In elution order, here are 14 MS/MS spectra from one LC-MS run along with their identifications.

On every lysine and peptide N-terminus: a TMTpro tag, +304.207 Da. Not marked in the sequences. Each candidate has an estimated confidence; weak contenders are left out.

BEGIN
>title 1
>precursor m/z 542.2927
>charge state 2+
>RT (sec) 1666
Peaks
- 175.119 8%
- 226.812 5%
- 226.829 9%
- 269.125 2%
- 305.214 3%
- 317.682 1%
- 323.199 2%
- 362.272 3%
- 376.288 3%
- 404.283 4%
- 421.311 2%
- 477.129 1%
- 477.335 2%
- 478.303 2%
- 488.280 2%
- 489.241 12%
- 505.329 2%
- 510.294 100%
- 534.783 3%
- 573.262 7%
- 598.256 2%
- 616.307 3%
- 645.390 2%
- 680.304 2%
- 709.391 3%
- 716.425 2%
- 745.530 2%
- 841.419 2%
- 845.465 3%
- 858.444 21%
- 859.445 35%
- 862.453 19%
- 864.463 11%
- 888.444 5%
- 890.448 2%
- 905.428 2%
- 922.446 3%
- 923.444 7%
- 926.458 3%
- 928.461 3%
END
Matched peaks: [(175.119, "y1"), (680.304, "y6"), (404.283, "b1"), (505.329, "b2"), (709.391, "b4"), (616.307, "y6-CH4SO"), (645.390, "b4-CH4SO"), (716.425, "b5-CH4SO"), (845.465, "b6-CH4SO"), (376.288, "a1"), (477.335, "a2"), (510.294, "p-CH4SO++"), (305.214, "whole tag")]
Assignment: VTM(+15.99)GAER - 90%
Mods: oxidation on M3

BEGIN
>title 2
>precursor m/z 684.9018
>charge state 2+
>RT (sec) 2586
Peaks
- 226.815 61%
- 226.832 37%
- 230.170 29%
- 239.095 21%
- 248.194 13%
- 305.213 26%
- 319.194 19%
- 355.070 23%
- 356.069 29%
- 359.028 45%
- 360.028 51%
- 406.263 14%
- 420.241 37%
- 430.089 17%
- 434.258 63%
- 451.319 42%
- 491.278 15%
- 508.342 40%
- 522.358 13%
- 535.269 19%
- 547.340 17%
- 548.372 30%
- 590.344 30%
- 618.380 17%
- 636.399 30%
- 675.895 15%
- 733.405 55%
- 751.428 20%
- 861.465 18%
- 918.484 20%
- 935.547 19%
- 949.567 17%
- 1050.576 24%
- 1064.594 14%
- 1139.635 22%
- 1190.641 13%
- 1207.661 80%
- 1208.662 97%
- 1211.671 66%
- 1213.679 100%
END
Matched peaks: [(451.319, "y1"), (508.342, "y2"), (636.399, "y3"), (751.428, "y4"), (935.547, "y6"), (434.258, "b1"), (547.340, "b2"), (618.380, "b3"), (733.405, "b4"), (861.465, "b5"), (918.484, "b6"), (406.263, "a1"), (675.895, "p-H2O++"), (305.213, "whole tag")]
Assignment: ELADQGK - 99%
Mods: only the fixed ones

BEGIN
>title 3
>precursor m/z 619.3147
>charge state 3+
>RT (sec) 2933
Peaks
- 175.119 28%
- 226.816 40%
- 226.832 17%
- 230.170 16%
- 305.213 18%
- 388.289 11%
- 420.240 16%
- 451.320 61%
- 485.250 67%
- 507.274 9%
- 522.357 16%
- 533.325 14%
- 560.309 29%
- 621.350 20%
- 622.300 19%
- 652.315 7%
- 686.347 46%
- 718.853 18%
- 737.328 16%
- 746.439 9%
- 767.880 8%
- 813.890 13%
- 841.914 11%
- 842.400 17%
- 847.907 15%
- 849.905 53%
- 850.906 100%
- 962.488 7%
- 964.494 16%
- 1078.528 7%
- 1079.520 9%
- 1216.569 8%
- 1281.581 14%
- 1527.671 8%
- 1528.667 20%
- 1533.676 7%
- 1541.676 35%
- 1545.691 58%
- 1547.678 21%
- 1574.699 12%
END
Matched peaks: [(175.119, "y1"), (485.250, "y3"), (560.309, "y6++"), (718.853, "y9++"), (420.240, "b1"), (507.274, "b2"), (622.300, "b3"), (737.328, "b4"), (686.347, "b7++"), (767.880, "b8++"), (305.213, "whole tag")]
Assignment: DSDDSKDYFR - 99%
Mods: only the fixed ones

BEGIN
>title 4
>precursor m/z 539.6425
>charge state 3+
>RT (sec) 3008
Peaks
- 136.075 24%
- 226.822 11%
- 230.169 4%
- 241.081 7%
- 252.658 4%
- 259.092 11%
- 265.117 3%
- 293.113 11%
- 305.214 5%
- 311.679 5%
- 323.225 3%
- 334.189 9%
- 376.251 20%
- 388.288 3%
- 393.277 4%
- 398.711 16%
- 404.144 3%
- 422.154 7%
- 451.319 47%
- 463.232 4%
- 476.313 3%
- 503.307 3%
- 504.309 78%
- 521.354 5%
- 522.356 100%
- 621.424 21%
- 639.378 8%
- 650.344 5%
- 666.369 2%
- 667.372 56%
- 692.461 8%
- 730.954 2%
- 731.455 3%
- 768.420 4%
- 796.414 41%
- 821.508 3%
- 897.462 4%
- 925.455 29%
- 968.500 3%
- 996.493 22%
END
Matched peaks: [(451.319, "y1"), (522.356, "y2"), (621.424, "y3"), (692.461, "y4"), (821.508, "y5"), (376.251, "b1"), (504.309, "b2"), (667.372, "b3"), (796.414, "b4"), (925.455, "b5"), (996.493, "b6"), (650.344, "b3-NH3"), (476.313, "a2"), (639.378, "a3"), (768.420, "a4"), (897.462, "a5"), (968.500, "a6"), (241.081, "internal EE-H2O"), (259.092, "internal EE"), (265.117, "internal YE-CO"), (293.113, "internal YE"), (404.144, "internal YEE-H2O"), (422.154, "internal YEE"), (136.075, "Imm-Y"), (305.214, "whole tag")]
Assignment: AQYEEAVAK - 99%
Mods: only the fixed ones

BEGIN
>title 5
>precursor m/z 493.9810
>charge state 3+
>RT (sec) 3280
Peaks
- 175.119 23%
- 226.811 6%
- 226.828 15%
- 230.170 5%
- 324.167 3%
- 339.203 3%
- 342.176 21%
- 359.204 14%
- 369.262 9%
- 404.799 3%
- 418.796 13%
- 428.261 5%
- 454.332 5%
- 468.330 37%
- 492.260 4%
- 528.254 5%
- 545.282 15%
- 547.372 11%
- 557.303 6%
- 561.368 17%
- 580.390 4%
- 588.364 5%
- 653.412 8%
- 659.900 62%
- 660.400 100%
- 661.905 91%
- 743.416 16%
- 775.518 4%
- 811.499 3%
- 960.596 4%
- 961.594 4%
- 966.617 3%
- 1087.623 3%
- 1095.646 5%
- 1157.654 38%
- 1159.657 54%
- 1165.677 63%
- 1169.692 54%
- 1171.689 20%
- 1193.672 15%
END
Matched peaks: [(175.119, "y1"), (359.204, "y3"), (545.282, "y4"), (743.416, "y6"), (369.262, "b1++"), (418.796, "b2++"), (468.330, "b3++"), (561.368, "b4++"), (653.412, "b6++"), (342.176, "y3-NH3"), (528.254, "y4-NH3")]
Assignment: KVVWPSR - 99%
Mods: only the fixed ones

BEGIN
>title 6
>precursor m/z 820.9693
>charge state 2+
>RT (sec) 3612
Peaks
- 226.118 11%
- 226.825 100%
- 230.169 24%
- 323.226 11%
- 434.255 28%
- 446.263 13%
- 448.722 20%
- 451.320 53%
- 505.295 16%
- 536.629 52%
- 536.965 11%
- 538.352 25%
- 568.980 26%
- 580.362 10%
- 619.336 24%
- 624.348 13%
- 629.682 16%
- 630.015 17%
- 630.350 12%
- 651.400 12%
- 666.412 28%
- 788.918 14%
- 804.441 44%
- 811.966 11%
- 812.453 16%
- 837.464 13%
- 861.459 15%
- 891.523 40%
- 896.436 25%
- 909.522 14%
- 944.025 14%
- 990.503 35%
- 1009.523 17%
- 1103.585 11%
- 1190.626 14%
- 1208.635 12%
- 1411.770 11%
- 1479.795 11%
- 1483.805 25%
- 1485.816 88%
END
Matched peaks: [(451.320, "y1"), (538.352, "y2"), (909.522, "y5"), (434.255, "b1"), (505.295, "b2"), (619.336, "b3"), (861.459, "b5"), (990.503, "b6"), (1103.585, "b7"), (1190.626, "b8"), (891.523, "y5-H2O"), (446.263, "y5-H2O++"), (811.966, "p-H2O++"), (812.453, "p-NH3++")]
Assignment: EANLEELSK - 99%
Mods: only the fixed ones
Likely interfering peptide: LM(+15.99)DDTIAQVQTSGEAEK (3+, m/z 820.76): y2 580.362, y3 651.400, y5 837.464, b5 896.436, b6 1009.523

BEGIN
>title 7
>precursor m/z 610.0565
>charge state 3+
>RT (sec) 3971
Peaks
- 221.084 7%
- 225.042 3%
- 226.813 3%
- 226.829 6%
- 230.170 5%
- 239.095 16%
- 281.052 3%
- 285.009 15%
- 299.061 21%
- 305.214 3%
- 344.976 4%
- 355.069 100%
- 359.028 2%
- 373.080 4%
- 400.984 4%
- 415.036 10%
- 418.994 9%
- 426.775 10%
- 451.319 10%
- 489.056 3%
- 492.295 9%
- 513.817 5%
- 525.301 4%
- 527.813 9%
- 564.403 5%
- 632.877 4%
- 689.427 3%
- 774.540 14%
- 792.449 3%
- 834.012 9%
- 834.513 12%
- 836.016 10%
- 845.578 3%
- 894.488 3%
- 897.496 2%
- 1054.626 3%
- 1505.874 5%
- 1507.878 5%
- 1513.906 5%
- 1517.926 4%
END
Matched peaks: [(451.319, "y1"), (564.403, "y2"), (774.540, "y4"), (845.578, "y5"), (426.775, "b2++"), (492.295, "b3++"), (1054.626, "b4"), (527.813, "b4++"), (632.877, "b6++"), (689.427, "b7++"), (305.214, "whole tag")]
Assignment: KDMAPLLK - 99%
Mods: only the fixed ones

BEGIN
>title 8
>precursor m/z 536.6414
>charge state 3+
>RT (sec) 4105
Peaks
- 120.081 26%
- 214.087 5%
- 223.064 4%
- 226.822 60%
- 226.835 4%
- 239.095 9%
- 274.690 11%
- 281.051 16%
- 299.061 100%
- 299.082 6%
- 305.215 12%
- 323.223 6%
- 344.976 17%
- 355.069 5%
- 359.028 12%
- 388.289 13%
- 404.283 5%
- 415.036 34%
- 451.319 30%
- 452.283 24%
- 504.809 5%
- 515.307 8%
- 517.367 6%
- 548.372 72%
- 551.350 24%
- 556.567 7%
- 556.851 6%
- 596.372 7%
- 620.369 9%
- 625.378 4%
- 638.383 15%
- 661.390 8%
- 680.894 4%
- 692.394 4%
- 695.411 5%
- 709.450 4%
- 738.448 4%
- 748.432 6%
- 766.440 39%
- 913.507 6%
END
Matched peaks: [(451.319, "y1"), (548.372, "y2"), (274.690, "y2++"), (695.411, "y3"), (452.283, "b1"), (551.350, "b2"), (638.383, "b3"), (766.440, "b4"), (913.507, "b5"), (620.369, "b3-H2O"), (748.432, "b4-H2O"), (738.448, "a4"), (515.307, "p-CH4SO+++"), (120.081, "Imm-F"), (305.215, "whole tag")]
Assignment: FVSQFM(+15.99)PK - 99%
Mods: oxidation on M6

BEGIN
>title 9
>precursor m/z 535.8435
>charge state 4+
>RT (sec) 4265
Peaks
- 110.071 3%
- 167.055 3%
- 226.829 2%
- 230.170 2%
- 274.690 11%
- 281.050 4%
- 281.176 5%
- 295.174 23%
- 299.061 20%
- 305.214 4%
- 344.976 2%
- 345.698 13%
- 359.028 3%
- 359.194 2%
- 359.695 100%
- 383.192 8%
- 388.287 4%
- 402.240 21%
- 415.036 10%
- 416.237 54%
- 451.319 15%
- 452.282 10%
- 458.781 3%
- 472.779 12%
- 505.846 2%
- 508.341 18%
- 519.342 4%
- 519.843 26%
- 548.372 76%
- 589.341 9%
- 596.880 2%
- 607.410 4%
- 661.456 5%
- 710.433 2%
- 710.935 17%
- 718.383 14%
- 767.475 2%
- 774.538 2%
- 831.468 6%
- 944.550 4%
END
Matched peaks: [(451.319, "y1"), (508.341, "y2"), (607.410, "y3"), (519.843, "b4++"), (596.880, "b6++"), (710.935, "b8++"), (767.475, "b9++"), (305.214, "whole tag")]
Assignment: STLKPGLDLVGK - 99%
Mods: only the fixed ones
Likely interfering peptide: FHEILIPK (3+, m/z 535.67): y2 548.372, b2 589.341, y3 661.456, b3 718.383, y4 774.538, b4 831.468, b5 944.550

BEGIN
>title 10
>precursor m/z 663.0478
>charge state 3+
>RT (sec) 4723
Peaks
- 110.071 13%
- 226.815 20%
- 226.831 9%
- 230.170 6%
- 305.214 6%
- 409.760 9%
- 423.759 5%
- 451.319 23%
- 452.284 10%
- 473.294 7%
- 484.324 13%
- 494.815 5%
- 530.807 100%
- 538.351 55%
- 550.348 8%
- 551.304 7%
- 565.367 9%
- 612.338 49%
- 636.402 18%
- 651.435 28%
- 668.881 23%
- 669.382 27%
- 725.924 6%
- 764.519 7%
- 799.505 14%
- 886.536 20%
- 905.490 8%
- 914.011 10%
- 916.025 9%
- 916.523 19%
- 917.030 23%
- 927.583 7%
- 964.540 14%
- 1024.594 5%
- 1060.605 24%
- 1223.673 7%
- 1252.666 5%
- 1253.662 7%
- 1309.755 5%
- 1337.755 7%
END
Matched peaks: [(484.324, "y4"), (799.505, "y7"), (886.536, "y8"), (1252.666, "y12"), (452.284, "b1"), (565.367, "b2"), (636.402, "b3"), (964.540, "b7"), (551.304, "b8++"), (110.071, "Imm-H"), (305.214, "whole tag"), (1253.662, "y12 isotope")]
Assignment: FLAVGGDHSTTLPVLR - 99%
Mods: only the fixed ones
Likely interfering peptide: RAQSVVDYLISK (3+, m/z 663.07): y1 451.319, y2 538.351, y3 651.435, y4 764.519, y5 927.583, b7 1060.605, b8 1223.673

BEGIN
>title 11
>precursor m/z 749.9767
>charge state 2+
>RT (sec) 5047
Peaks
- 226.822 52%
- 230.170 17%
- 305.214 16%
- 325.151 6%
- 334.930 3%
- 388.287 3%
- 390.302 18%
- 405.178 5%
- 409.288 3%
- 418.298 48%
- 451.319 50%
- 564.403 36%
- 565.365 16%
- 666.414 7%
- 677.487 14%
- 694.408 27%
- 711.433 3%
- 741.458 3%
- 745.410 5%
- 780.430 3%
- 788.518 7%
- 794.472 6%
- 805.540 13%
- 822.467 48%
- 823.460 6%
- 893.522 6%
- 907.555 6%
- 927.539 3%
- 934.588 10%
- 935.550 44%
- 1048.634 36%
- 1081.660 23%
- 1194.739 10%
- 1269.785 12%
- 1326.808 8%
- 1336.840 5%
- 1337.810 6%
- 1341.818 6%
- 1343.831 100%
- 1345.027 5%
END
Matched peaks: [(451.319, "y1"), (564.403, "y2"), (677.487, "y3"), (805.540, "y4"), (934.588, "y5"), (1081.660, "y6"), (418.298, "b1"), (565.365, "b2"), (694.408, "b3"), (822.467, "b4"), (935.550, "b5"), (1048.634, "b6"), (788.518, "y4-NH3"), (390.302, "a1"), (666.414, "a3"), (794.472, "a4"), (907.555, "a5"), (741.458, "p-NH3++"), (405.178, "internal FEQ"), (305.214, "whole tag")]
Assignment: LFEQIIK - 99%
Mods: only the fixed ones

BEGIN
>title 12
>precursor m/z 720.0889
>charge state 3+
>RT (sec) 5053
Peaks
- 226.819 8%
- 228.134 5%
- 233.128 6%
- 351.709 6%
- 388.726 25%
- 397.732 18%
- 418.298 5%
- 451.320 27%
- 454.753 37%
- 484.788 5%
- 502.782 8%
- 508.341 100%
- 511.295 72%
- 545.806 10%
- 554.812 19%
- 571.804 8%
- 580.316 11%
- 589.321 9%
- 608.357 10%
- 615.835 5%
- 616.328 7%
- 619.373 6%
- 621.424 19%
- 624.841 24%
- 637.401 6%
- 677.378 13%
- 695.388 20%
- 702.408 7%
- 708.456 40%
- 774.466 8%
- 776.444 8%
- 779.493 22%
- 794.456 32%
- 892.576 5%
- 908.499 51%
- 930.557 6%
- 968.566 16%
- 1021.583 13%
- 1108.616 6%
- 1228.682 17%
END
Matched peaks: [(451.320, "y1"), (508.341, "y2"), (621.424, "y3"), (708.456, "y4"), (779.493, "y5"), (892.576, "y6"), (608.357, "b3"), (695.388, "b4"), (794.456, "b5"), (908.499, "b6"), (1021.583, "b7"), (1108.616, "b8"), (677.378, "b4-H2O"), (776.444, "b5-H2O"), (228.134, "internal NL")]
Assignment: TTTSVNLSSALASLGK - 99%
Mods: only the fixed ones

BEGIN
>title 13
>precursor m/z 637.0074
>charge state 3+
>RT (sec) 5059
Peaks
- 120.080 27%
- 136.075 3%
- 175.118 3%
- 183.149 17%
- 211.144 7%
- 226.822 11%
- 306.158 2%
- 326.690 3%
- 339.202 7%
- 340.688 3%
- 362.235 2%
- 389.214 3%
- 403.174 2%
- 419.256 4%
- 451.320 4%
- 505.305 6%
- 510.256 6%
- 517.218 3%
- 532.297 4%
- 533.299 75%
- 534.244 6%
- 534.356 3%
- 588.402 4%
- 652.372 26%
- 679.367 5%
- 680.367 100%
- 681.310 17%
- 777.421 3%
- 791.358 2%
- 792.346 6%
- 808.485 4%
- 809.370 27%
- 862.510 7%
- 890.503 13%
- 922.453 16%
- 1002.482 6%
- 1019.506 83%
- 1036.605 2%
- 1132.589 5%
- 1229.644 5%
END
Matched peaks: [(175.118, "y1"), (306.158, "y2"), (534.244, "y4"), (681.310, "y5"), (809.370, "y6"), (922.453, "y7"), (1019.506, "y8"), (510.256, "y8++"), (1132.589, "y9"), (1229.644, "y10"), (362.235, "b1"), (419.256, "b2"), (533.299, "b3"), (680.367, "b4"), (777.421, "b5"), (890.503, "b6"), (403.174, "y3-NH3"), (517.218, "y4-NH3"), (792.346, "y6-NH3"), (1002.482, "y8-NH3"), (505.305, "a3"), (652.372, "a4"), (862.510, "a6"), (183.149, "internal PL-CO"), (211.144, "internal PL"), (339.202, "internal PLQ"), (389.214, "internal LQF"), (120.080, "Imm-F")]
Assignment: GGNFPLPLQFNNMR - 99%
Mods: only the fixed ones

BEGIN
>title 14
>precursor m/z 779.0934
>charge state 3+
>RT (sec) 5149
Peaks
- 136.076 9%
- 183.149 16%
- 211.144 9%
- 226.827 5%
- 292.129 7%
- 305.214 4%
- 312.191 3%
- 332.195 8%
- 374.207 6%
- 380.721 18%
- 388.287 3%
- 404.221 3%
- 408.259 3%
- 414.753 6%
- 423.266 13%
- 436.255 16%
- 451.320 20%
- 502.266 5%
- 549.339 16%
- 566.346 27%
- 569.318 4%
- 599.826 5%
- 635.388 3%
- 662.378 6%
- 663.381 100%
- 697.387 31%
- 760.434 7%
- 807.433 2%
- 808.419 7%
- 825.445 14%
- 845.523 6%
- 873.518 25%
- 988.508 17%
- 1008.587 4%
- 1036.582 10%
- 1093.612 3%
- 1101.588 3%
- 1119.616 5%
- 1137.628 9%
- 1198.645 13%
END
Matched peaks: [(451.320, "y1"), (566.346, "y2"), (697.387, "y3"), (825.445, "y4"), (988.508, "y5"), (1101.588, "y6"), (1198.645, "y7"), (599.826, "y7++"), (436.255, "b1"), (549.339, "b2"), (663.381, "b3"), (760.434, "b4"), (873.518, "b5"), (1036.582, "b6"), (1137.628, "b7"), (807.433, "y4-H2O"), (808.419, "y4-NH3"), (404.221, "y4-H2O++"), (1119.616, "b7-H2O"), (408.259, "a1"), (635.388, "a3"), (845.523, "a5"), (1008.587, "a6"), (183.149, "internal PI-CO"), (211.144, "internal PI"), (292.129, "internal YQ"), (312.191, "internal TPI"), (374.207, "internal PIY"), (502.266, "internal PIYQ"), (136.076, "Imm-Y"), (305.214, "whole tag")]
Assignment: MINPIYTPIYQMDK - 99%
Mods: only the fixed ones

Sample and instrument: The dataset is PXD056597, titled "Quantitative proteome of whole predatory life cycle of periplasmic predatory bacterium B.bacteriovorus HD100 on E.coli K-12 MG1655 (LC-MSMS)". This one is from Bdellovibrio bacteriovorus HD100. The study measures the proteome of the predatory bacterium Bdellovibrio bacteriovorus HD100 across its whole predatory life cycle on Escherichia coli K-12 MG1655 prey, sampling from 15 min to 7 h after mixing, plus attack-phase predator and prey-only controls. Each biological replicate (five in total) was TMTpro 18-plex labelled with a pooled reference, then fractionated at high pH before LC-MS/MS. Recorded for this sample: strain: HD100 and K-12 MG1655; material: cell pellet; genotype: wild type; medium: Ca/HEPES buffer. Cleaved with trypsin. The instrument used was Orbitrap Fusion Lumos.